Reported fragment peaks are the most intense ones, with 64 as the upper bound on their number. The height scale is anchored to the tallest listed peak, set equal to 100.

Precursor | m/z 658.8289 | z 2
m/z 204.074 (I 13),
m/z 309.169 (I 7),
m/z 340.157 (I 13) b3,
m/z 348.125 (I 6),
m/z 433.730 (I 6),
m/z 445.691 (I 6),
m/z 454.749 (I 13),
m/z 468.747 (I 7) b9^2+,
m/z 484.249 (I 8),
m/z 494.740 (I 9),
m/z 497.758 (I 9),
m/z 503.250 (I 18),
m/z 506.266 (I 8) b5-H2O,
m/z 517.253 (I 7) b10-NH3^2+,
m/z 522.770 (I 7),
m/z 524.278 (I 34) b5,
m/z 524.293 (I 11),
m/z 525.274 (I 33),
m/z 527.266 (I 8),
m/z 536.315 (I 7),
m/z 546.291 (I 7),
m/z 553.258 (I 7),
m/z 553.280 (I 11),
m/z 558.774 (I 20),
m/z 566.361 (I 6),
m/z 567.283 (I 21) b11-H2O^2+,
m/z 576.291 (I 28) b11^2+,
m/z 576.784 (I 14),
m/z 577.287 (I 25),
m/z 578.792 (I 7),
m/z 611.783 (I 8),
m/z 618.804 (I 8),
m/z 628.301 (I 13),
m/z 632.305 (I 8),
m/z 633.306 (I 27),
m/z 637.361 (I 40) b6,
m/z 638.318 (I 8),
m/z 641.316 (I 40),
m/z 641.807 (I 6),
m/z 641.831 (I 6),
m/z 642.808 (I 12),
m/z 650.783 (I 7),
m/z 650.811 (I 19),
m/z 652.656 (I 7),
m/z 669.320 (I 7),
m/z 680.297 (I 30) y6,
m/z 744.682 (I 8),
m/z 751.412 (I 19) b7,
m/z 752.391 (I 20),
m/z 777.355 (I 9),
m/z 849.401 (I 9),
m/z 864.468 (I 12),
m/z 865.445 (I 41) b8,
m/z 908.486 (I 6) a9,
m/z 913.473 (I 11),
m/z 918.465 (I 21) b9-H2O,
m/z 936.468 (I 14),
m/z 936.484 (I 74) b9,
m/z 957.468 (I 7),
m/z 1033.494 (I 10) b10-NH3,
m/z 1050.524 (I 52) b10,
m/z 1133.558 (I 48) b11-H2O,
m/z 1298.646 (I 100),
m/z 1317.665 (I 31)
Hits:
#1 THTIAINNANTF (confidence 99%)
Molecular formula: C57H89N17O19 | Calculated mass: 1315.6521 Da | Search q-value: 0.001 | Peptide ends: one end was not made by the enzyme | Order taken from the database: T1-T3, I4-A5

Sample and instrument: Protein cleavage by trypsin. Note that the data were acquired on timsTOF Pro with CID fragmentation.